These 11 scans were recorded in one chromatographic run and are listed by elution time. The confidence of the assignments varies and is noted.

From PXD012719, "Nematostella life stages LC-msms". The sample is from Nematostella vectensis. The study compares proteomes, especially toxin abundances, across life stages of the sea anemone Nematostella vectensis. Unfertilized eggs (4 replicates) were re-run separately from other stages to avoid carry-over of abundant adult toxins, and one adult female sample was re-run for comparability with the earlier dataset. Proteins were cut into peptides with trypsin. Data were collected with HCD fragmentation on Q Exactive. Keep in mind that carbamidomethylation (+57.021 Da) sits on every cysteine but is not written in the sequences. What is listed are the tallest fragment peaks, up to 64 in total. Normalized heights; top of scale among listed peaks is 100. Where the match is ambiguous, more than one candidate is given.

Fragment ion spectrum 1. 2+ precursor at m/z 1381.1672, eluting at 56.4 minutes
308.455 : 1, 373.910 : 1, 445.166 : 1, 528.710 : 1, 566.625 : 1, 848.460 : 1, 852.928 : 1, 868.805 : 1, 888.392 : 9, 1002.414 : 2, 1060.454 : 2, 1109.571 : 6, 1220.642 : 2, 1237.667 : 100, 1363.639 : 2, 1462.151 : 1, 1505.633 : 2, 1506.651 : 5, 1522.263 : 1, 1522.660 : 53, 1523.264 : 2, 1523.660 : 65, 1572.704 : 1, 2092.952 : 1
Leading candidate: not identified

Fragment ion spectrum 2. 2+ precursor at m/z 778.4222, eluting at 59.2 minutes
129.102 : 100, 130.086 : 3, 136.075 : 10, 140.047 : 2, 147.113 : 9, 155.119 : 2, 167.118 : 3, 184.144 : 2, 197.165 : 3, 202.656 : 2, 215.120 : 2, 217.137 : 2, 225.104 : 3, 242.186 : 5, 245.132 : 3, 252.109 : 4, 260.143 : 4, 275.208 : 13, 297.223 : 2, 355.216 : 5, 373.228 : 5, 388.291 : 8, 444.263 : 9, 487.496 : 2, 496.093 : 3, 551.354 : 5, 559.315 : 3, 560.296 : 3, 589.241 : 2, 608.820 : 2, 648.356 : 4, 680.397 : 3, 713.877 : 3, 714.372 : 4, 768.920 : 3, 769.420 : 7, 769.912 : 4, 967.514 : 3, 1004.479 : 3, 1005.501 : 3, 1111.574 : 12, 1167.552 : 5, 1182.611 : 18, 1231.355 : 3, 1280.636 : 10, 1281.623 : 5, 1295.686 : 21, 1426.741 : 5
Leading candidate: KMLAGSTWEYLKK as its M+1 isotope - 99%
Mods: none
Protein match: ADF-H domain-containing protein (NEMVEDRAFT_v1g236760, A7RYS8)
Annotated peaks: 129.10 = y(1)-H2O, 130.09 = y(1)-NH3, 136.08 = imm(Y), 147.11 = y(1), 217.14 = internal ML-CO, 242.19 = internal LK, 245.13 = internal ML, 260.14 = b(2), 275.21 = y(2), 355.22 = b(3)-H2O, 373.23 = b(3), 388.29 = y(3), 444.26 = b(4), 551.35 = y(4), 648.36 = y(11)²⁺, 680.40 = y(5), 713.88 = y(12)²⁺, 714.37 = y(12)²⁺ iso1, 768.92 = precursor-H2O²⁺, 769.42 = precursor-H2O²⁺ iso1, 967.51 = y(7), 1004.48 = b(9), 1111.57 = y(9), 1167.55 = b(10), 1182.61 = y(10), 1280.64 = b(11), 1295.69 = y(11), 1426.74 = y(12)

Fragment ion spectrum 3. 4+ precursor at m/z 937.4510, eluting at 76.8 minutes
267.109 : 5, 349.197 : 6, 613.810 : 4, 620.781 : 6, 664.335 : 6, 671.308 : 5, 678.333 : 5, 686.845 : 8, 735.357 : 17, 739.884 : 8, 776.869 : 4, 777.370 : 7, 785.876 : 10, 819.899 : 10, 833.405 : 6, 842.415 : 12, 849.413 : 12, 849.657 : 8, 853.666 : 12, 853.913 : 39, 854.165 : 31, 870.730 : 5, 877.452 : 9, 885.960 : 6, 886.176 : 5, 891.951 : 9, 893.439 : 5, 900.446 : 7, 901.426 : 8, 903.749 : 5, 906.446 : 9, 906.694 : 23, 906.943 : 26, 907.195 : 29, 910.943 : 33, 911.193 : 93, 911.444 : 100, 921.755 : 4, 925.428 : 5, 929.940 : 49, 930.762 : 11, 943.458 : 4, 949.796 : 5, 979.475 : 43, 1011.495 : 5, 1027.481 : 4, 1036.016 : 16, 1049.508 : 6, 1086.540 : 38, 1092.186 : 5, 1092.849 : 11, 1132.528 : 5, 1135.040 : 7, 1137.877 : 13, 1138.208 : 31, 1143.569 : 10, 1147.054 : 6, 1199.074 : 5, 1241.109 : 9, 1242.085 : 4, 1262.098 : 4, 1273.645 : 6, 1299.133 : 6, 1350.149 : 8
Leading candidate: unknown

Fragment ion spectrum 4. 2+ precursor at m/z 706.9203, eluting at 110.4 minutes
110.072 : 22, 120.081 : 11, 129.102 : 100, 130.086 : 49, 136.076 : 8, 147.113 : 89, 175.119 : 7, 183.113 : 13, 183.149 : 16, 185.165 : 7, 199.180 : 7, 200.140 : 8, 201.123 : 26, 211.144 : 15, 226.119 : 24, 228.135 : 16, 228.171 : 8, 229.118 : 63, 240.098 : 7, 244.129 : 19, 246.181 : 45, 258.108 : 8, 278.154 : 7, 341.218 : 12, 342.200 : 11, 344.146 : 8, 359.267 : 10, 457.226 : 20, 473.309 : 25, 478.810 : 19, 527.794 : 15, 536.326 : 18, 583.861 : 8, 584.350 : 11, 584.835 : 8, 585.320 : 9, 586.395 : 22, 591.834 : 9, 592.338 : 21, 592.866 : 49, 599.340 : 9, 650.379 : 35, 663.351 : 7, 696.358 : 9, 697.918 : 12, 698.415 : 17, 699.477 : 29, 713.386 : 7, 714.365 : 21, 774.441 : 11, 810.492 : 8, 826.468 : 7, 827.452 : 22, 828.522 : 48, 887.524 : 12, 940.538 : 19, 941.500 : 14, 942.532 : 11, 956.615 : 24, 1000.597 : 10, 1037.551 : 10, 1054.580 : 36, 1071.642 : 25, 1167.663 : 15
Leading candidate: LDLDKEIINLVK - 75%
Annotated peaks: 129.10 = y(1)-H2O, 130.09 = y(1)-NH3, 147.11 = y(1), 200.14 = internal IN-CO, 201.12 = a(2), 228.14 = internal IN, 228.17 = y(2)-H2O, 229.12 = b(2), 244.13 = internal DK, 246.18 = y(2), 341.22 = internal IIN, 342.20 = b(3), 344.15 = internal DLD, 359.27 = y(3), 457.23 = b(4), 473.31 = y(4), 478.81 = y(8)²⁺, 527.79 = b(9)²⁺, 536.33 = y(9)²⁺, 583.86 = y(10)-H2O²⁺, 584.35 = y(10)-NH3²⁺, 585.32 = b(5), 586.40 = y(5), 592.87 = y(10)²⁺, 650.38 = y(11)²⁺, 696.36 = b(6)-H2O, 697.92 = precursor-H2O²⁺, 698.42 = precursor-NH3²⁺, 699.48 = y(6), 714.37 = b(6), 827.45 = b(7), 828.52 = y(7), 940.54 = b(8), 956.62 = y(8), 1037.55 = b(9)-NH3, 1054.58 = b(9), 1071.64 = y(9), 1167.66 = b(10)

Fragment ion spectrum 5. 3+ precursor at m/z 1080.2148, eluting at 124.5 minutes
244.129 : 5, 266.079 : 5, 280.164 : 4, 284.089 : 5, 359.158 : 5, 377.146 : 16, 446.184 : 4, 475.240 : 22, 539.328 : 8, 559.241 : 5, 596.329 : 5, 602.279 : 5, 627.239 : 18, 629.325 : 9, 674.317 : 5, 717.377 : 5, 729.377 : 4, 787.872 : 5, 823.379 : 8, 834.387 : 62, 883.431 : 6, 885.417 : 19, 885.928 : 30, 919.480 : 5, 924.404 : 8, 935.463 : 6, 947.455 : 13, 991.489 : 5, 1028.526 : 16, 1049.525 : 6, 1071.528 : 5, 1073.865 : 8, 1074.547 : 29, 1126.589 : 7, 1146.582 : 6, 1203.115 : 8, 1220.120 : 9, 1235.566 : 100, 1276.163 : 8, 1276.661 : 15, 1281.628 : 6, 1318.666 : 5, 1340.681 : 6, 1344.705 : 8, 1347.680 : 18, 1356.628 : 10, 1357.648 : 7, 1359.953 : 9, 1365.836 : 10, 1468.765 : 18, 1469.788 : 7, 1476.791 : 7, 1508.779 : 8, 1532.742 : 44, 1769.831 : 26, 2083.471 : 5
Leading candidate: ESAEAAKIDLLDLVPVTEQMHIPFDYHR as its M+1 isotope - 85%
Mods: none
Protein match: K Homology domain-containing protein (NEMVEDRAFT_v1g211503, A7SFJ6)
Annotated peaks: 475.24 = y(3), 559.24 = b(6), 834.39 = y(6), 885.42 = y(14)²⁺, 947.46 = y(7), 991.49 = y(16)²⁺, 1028.53 = b(10), 1073.87 = precursor-H2O³⁺, 1276.16 = y(21)²⁺, 1276.66 = y(21)²⁺ iso1, 1468.77 = b(14), 1769.83 = y(14)

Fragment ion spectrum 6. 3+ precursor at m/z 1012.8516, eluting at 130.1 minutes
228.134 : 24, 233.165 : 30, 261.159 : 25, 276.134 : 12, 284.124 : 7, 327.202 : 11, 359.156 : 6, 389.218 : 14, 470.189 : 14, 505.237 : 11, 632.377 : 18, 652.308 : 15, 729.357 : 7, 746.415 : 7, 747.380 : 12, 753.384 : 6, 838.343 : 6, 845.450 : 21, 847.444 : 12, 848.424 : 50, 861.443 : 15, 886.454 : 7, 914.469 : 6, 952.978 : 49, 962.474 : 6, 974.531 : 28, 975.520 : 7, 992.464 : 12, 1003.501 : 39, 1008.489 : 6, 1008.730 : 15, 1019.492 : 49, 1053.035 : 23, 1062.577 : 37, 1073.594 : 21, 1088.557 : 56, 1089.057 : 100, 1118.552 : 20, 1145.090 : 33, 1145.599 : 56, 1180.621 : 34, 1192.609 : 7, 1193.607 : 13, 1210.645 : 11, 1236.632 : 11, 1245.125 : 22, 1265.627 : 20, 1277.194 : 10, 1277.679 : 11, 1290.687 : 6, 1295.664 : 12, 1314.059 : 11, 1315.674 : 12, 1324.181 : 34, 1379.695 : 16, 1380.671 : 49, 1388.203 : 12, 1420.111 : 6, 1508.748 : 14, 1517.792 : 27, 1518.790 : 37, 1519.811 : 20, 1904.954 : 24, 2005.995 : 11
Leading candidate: IFQGTEAIAVTPDALKDFVGNPVFNTDR as its M+1 isotope - 99%
Mods: none
Protein match: endopeptidase La (NEMVEDRAFT_v1g136650, A7SXE9)
Annotated peaks: 233.17 = a(2), 261.16 = b(2), 276.13 = internal FQ, 284.12 = internal PDA, 359.16 = internal GTEA, 389.22 = b(3), 505.24 = y(4), 652.31 = y(5), 729.36 = b(7)-H2O, 848.42 = y(7), 914.47 = b(9)-NH3, 952.98 = y(17)²⁺, 962.47 = y(8), 1003.50 = y(18)²⁺, 1019.49 = y(9), 1053.04 = y(19)²⁺, 1088.56 = y(20)²⁺, 1089.06 = y(20)²⁺ iso1, 1118.55 = y(10), 1145.09 = y(21)²⁺, 1145.60 = y(21)²⁺ iso1, 1180.62 = y(22)²⁺, 1210.65 = b(12)-H2O, 1236.63 = y(23)-NH3²⁺, 1245.13 = y(23)²⁺, 1265.63 = y(11), 1295.66 = y(24)²⁺, 1315.67 = y(25)-NH3²⁺, 1324.18 = y(25)²⁺, 1379.70 = y(26)-NH3²⁺, 1380.67 = y(12), 1388.20 = y(26)²⁺, 1508.75 = y(13), 1904.95 = y(17), 2006.00 = y(18)

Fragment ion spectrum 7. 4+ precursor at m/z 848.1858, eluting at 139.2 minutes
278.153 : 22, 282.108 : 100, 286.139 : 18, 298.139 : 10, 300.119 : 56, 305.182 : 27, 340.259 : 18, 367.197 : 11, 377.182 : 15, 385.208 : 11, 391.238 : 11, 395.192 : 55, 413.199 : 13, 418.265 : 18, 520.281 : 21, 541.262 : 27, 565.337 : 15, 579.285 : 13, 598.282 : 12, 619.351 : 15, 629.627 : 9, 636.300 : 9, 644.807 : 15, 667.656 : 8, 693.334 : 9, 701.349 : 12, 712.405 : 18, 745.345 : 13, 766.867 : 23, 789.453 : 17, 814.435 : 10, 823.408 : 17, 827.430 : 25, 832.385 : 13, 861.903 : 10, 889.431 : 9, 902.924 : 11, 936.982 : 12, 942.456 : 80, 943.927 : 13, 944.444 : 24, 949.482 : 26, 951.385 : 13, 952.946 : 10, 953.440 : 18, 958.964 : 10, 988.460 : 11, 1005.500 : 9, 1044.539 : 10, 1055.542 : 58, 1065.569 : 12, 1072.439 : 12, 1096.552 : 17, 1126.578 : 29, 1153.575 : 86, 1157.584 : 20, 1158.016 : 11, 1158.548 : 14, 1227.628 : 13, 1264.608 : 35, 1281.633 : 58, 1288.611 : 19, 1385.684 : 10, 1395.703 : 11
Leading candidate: LILPGGIDTHTHLQMPFMGTTAIDDFFIGTK as its M+2 isotope - 90%
Mods: none
Protein match: dihydropyrimidinase (NEMVEDRAFT_v1g161336, A7RPQ7)
Annotated peaks: 286.14 = internal GID, 305.18 = y(3), 340.26 = b(3), 418.27 = y(4), 541.26 = internal PGGIDT, 565.34 = y(5), 712.41 = y(6), 814.44 = b(15)²⁺, 823.41 = y(15)-H2O²⁺, 827.43 = y(7), 942.46 = y(8), 1055.54 = y(9), 1126.58 = y(10), 1227.63 = y(11), 1385.68 = y(13)

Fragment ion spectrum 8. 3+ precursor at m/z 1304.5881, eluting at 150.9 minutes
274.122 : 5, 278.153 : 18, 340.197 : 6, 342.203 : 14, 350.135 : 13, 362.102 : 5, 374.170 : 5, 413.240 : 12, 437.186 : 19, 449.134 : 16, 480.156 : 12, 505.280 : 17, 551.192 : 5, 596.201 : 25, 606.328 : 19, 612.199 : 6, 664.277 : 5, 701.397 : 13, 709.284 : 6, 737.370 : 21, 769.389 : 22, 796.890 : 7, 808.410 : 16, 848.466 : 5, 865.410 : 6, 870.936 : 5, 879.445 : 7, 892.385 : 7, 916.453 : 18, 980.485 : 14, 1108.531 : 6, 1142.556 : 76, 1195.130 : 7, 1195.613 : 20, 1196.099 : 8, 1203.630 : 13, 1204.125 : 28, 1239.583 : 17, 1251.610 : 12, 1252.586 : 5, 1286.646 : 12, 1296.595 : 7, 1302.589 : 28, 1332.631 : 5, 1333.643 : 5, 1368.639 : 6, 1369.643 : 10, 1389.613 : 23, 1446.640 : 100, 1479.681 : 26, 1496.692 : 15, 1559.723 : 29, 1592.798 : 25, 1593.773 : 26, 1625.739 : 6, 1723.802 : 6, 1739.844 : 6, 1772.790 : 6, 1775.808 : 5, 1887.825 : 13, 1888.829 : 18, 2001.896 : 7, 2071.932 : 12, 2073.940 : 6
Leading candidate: DIIACGFDPNKTFIFSDMDYIGSCPEFYTNIMK as its M+2 isotope - 99%
Mods: only the fixed ones
Protein match: Tryptophan--tRNA ligase, cytoplasmic (NEMVEDRAFT_v1g217048, A7ST23)
Annotated peaks: 278.15 = y(2), 340.20 = internal PNK, 342.20 = b(3), 350.14 = internal FSD, 362.10 = internal DMD, 374.17 = internal PEF, 413.24 = b(4), 449.13 = internal SDMD, 480.16 = internal CGFD, 505.28 = y(4), 606.33 = y(5), 701.40 = internal PNKTFI, 769.39 = y(6), 796.89 = b(14)²⁺, 892.39 = b(8), 916.45 = y(7), 1142.56 = y(9), 1302.59 = y(10), 1332.63 = b(12), 1333.64 = b(12) iso1, 1389.61 = y(11), 1446.64 = y(12), 1479.68 = b(13), 1559.72 = y(13), 1739.84 = b(15)

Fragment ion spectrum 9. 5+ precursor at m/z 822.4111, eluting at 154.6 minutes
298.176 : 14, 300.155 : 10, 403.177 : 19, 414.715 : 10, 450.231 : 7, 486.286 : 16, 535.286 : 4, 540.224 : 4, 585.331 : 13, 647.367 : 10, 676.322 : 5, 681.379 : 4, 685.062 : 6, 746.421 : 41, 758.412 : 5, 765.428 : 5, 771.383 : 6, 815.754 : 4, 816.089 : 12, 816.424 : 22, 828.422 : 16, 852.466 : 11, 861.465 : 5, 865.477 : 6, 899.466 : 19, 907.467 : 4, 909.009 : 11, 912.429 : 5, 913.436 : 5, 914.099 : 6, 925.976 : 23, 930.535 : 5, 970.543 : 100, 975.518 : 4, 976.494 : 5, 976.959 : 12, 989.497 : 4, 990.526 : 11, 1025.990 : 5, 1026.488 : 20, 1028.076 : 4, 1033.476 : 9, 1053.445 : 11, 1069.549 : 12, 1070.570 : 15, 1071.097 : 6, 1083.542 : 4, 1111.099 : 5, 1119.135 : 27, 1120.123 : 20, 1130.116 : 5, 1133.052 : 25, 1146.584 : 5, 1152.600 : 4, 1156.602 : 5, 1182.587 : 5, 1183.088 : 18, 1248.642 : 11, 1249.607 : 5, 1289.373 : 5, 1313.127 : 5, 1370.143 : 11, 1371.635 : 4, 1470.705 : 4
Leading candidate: RLSEVQDALGVSLDEMVTIVESTLHSEAYTKEELCK(fo) - 20% or RLSEVQDALGVSLDEMVTIVESTLHS(fo)EAYTKEELCK - 5% or RLSEVQDALGVSLDEMVTIVES(fo)TLHSEAYTKEELCK - 5%
Too few site-determining ions to place the modification firmly.
Annotated peaks, assuming the first: 300.16 = internal DAL, 414.72 = b(7)²⁺, 450.23 = b(8)²⁺, 535.29 = b(10)²⁺, 585.33 = b(5), 828.42 = b(7), 899.47 = b(8), 912.43 = y(15)²⁺, 913.44 = b(17)-NH3²⁺, 914.10 = y(23)³⁺, 976.96 = y(16)²⁺, 1026.49 = y(17)²⁺, 1069.55 = b(10), 1183.09 = y(20)²⁺, 1313.13 = y(22)²⁺, 1470.71 = y(25)²⁺

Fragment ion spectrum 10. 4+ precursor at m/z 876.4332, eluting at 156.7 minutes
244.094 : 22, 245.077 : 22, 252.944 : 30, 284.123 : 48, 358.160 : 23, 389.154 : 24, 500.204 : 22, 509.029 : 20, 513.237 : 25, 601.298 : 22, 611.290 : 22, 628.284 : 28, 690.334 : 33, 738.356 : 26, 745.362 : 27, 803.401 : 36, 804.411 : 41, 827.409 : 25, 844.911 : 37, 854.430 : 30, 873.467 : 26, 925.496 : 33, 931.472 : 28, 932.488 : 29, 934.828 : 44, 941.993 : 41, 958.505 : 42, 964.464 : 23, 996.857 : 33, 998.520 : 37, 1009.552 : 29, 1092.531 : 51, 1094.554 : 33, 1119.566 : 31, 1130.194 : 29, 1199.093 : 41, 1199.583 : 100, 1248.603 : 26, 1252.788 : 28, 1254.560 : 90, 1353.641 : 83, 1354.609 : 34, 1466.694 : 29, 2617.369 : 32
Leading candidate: INWDELFSVPKDYWLQIVCENLHQYYK as its M+2 isotope - 85%
Mods: only the fixed ones
Protein match: phosphoenolpyruvate carboxykinase (GTP) (NEMVEDRAFT_v1g103590, A7S418)
Annotated peaks: 358.16 = internal DEL, 601.30 = y(4), 738.36 = y(5), 854.43 = y(13)²⁺, 1199.09 = y(18)²⁺, 1248.60 = y(19)²⁺, 1254.56 = y(9), 1353.64 = y(10), 1466.69 = y(11)

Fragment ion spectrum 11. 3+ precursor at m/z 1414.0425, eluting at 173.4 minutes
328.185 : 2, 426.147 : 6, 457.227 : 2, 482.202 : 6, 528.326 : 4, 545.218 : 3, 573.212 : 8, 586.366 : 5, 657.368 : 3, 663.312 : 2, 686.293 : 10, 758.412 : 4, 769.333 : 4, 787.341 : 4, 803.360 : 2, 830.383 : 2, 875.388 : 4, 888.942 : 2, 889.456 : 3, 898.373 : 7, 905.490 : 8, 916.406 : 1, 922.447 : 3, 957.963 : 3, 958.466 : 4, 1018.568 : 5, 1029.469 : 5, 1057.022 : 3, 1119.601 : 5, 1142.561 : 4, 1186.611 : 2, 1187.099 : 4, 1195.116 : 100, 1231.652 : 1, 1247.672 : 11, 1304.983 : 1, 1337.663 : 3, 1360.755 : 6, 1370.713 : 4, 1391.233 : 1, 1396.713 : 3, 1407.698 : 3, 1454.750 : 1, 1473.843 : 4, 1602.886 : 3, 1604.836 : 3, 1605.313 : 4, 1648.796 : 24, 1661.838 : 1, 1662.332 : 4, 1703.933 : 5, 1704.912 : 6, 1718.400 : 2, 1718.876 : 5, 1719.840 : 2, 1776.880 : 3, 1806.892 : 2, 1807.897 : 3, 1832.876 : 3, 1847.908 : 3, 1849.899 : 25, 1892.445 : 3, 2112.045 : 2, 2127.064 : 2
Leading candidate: DIVESCVLDNWKEALAALVTYAKPEEFTALCDLLGQR as its M+2 isotope - 90%
Mods: only the fixed ones
Annotated peaks: 328.19 = b(3), 457.23 = b(4), 586.37 = y(5), 803.36 = b(7), 830.38 = b(14)²⁺, 888.94 = y(15)²⁺, 922.45 = b(16)²⁺, 957.96 = b(17)²⁺, 958.47 = b(17)²⁺ iso1, 1187.10 = b(21)-H2O²⁺, 1407.70 = precursor-NH3³⁺, 1648.80 = y(14), 1661.84 = y(29)²⁺, 1662.33 = y(29)²⁺ iso1, 1718.40 = y(30)²⁺, 1776.88 = y(15), 1847.91 = y(16), 2112.05 = y(18), 2127.06 = b(19)